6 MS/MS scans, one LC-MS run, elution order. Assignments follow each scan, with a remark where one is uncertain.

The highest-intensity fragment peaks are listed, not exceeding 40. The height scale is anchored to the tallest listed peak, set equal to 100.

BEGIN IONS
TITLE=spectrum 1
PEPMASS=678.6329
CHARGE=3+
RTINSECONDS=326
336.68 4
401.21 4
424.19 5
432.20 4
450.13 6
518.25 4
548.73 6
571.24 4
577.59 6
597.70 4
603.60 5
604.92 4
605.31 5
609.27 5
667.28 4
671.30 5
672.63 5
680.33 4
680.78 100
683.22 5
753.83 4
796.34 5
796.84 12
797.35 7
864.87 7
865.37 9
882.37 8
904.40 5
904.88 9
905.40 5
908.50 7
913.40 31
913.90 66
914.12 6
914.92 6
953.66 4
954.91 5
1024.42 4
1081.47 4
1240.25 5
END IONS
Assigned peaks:
796.34,y13++
864.87,y14++
913.40,y15++
904.40,y15-H2O++
672.63,prec-H2O+++
865.37,y14++ iso1
913.90,y15++ iso1
Candidate: HAPHSPYEEEGEQDRPR (60%)
Neutral mass: 2032.877 Da

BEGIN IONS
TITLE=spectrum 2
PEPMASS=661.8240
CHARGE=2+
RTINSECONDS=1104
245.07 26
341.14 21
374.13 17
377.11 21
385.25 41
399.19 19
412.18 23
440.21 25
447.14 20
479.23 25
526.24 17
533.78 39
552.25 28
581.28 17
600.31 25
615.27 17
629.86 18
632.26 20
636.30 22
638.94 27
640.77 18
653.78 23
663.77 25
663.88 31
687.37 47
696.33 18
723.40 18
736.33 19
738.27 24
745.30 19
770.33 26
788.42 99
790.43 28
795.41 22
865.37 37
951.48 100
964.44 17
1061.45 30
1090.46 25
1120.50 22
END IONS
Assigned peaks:
385.25,y3
687.37,y6
788.42,y7
951.48,y8
Candidate: EEIYTSSQPLR (90%)
Calculated monoisotopic mass: 1321.6514 Da | Precursor mass error: -13.6 ppm | Backbone bonds with an ion: 4 of 10 | Neutral mass: 1321.633 Da

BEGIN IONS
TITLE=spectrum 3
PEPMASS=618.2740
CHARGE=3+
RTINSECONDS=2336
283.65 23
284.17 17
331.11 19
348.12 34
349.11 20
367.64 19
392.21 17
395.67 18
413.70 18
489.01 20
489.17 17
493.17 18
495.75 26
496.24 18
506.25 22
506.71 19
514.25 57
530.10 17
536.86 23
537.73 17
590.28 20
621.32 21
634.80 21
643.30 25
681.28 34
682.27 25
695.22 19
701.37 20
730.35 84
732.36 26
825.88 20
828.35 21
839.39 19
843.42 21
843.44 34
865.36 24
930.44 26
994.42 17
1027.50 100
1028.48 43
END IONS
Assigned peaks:
284.17,y2
643.30,y5
843.42,y7
930.44,y8
1027.50,y9
514.25,y9++
621.32,y11++
825.88,y14++
413.70,y7-NH3++
348.12,b3-H2O
695.22,b6-H2O
Candidate: DSYMDTLPSSLTEEHK (90%)
Calculated monoisotopic mass: 1851.8197 Da | Precursor mass error: -10.5 ppm | Backbone bonds with an ion: 7 of 15 | Neutral mass: 1851.800 Da

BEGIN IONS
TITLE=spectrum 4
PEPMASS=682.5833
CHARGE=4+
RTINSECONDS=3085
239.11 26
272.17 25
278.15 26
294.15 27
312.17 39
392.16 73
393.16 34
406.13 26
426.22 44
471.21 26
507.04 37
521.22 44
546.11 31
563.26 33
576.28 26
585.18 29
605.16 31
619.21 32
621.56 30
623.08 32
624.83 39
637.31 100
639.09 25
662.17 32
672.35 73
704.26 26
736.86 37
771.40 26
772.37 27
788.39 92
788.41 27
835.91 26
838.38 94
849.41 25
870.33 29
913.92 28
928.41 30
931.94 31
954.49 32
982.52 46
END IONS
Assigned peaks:
426.22,y3
672.35,y5
982.52,y9
788.41,y14++
Candidate: ALPM(ox)FESNFVQVTHQGGPVFVNHR (60%)
Neutral mass: 2726.304 Da

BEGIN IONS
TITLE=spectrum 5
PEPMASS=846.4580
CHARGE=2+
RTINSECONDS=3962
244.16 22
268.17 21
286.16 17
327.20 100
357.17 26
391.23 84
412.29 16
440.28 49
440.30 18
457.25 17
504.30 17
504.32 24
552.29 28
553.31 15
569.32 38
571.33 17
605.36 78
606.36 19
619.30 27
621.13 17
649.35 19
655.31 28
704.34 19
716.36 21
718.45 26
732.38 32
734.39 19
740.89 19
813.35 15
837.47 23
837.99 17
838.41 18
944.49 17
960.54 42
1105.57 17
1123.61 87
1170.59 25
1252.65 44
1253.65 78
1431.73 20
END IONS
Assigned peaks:
244.16,y2
391.23,y3
504.32,y4
605.36,y5
718.45,y6
960.54,y8
1123.61,y9
1252.65,y10
327.20,b3
440.28,b4
569.32,b5
732.38,b6
552.29,b5-NH3
1170.59,b10-H2O
1431.73,b12-NH3
412.29,a4
837.47,prec-H2O++
357.17,int. NLE
Candidate: VLNLEYNQLTIFPK (99%)
Calculated monoisotopic mass: 1690.9294 Da | Precursor mass error: -16.5 ppm | Backbone bonds with an ion: 9 of 13 | Neutral mass: 1690.901 Da

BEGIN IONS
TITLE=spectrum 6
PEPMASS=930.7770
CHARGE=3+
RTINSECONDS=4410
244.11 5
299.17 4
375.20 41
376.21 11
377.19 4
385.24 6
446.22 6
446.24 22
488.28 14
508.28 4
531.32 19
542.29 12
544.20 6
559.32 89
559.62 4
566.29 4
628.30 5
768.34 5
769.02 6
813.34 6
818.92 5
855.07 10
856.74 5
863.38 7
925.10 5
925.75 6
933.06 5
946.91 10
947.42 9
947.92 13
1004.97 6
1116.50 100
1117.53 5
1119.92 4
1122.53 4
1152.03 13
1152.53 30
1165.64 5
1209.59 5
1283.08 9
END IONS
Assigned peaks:
813.34,y15++
946.91,y18++
1116.50,y21++
1152.03,y22++
855.07,y24+++
375.20,b3
488.28,b4
559.32,b5
1165.64,b11
542.29,b5-NH3
531.32,a5
925.10,prec-NH3+++
446.24,int. NFLA
1152.53,y22++ iso1
Candidate: LNFLAPELPAVAEFSTSETMGHSADR (60%)
Neutral mass: 2789.309 Da

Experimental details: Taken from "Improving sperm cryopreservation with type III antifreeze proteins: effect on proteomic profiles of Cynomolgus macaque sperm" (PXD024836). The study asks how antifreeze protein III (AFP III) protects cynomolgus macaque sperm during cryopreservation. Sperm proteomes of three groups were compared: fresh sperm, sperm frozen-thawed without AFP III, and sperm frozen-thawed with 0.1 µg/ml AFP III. Conditions of this sample: organism: Macaca fascicularis; material: sperm. Proteins were subjected to digestion with trypsin. Acquisition instrument: timsTOF Pro.